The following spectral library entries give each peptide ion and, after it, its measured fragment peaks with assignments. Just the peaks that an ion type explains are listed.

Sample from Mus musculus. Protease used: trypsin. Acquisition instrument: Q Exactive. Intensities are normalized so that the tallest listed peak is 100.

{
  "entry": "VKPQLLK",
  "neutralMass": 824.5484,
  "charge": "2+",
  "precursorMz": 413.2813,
  "mzs": [129.102, 130.086, 147.112, 211.144, 260.196, 339.202, 355.233, 373.280, 452.286, 467.297, 483.327, 484.309, 501.339, 598.390, 726.484],
  "intensities": [100, 5, 8, 2, 3, 32, 2, 11, 10, 1, 1, 3, 4, 71, 5],
  "label": ["y1-H2O", "y1-NH3", "y1", "b2-NH3", "y2", "internal-PQL", "y6-NH3^2", "y3", "internal-PQLL", "internal-KPQL", "y4-H2O", "y4-NH3", "y4", "y5", "y6"]
}
Probability correct: 0.99

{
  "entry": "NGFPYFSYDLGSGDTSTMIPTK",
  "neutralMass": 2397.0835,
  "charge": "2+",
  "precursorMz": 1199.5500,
  "mzs": [120.081, 129.102, 130.086, 136.075, 144.077, 147.112, 171.112, 172.071, 199.107, 233.128, 248.159, 261.122, 302.113, 319.139, 327.202, 345.212, 408.191, 416.192, 458.294, 495.223, 513.198, 562.227, 589.336, 690.379, 698.324, 709.291, 726.330, 773.305, 878.460, 1050.497, 1137.536, 1194.565, 1307.644],
  "intensities": [48, 8, 6, 14, 7, 15, 6, 24, 6, 38, 13, 46, 7, 51, 8, 100, 24, 4, 14, 6, 11, 6, 6, 5, 5, 7, 3, 30, 13, 15, 13, 43, 22],
  "label": ["imm. F", "y1-H2O", "y1-NH3", "imm. Y", "a2", "y1", "internal-LG", "b2", "internal-PT", "internal-PY-CO", "y2", "internal-PY", "b3-NH3", "b3", "y3-H2O", "y3", "internal-FPY", "b4", "y4", "internal-PYFS", "internal-FSYD", "b5-NH3", "y5", "y6", "a6", "b6-NH3", "b6", "internal-PYFSYD", "y8", "y10", "y11", "y12", "y13"]
}
Probability correct: 0.99

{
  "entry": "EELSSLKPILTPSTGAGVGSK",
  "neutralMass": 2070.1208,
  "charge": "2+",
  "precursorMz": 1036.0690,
  "mzs": [129.102, 147.112, 183.112, 201.122, 234.144, 241.080, 242.185, 259.091, 291.165, 354.165, 372.175, 425.273, 441.195, 447.254, 459.208, 471.217, 518.296, 528.229, 546.243, 575.311, 631.327, 641.308, 659.321, 676.355, 763.386, 787.422, 842.434, 860.444, 907.020, 961.494, 1027.063, 1074.574, 1110.638, 1187.647, 1193.661, 1211.692, 1266.711, 1284.711, 1412.813, 1612.906, 2071.122],
  "intensities": [18, 2, 2, 2, 3, 2, 5, 10, 9, 9, 7, 2, 8, 7, 2, 2, 2, 11, 4, 6, 4, 5, 4, 5, 2, 3, 3, 48, 2, 14, 2, 13, 2, 3, 2, 5, 7, 100, 25, 2, 71],
  "label": ["y1-H2O", "y1", "internal-LS-H2O", "internal-LS", "y2", "b2-H2O", "internal-LK", "b2", "y3", "b3-H2O", "b3", "internal-PILT", "b4-H2O", "y5", "b4", "internal-PSTGAG", "y6", "b5-H2O", "b5", "y7", "a6", "b6-H2O", "b6", "y8", "y9", "b7", "y10-H2O", "y10", "y19^2", "y11", "prec-H2O^2", "y12", "b10", "y13", "b11-H2O", "b11", "y14-H2O", "y14", "y15", "y17", "prec"]
}
Probability correct: 0.99

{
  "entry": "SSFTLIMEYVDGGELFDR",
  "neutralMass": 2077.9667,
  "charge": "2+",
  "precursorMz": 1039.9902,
  "mzs": [120.080, 136.076, 175.118, 304.127, 405.175, 423.182, 518.255, 536.268, 793.377, 908.402, 1007.470, 1170.521, 1299.570, 1430.607, 1543.681],
  "intensities": [50, 6, 29, 10, 26, 15, 26, 11, 63, 27, 28, 33, 31, 100, 34],
  "label": ["imm. F", "imm. Y", "y1", "b3-H2O", "b4-H2O", "b4", "b5-H2O", "b5", "y7", "y8", "y9", "y10", "y11", "y12", "y13"]
}
Probability correct: 0.99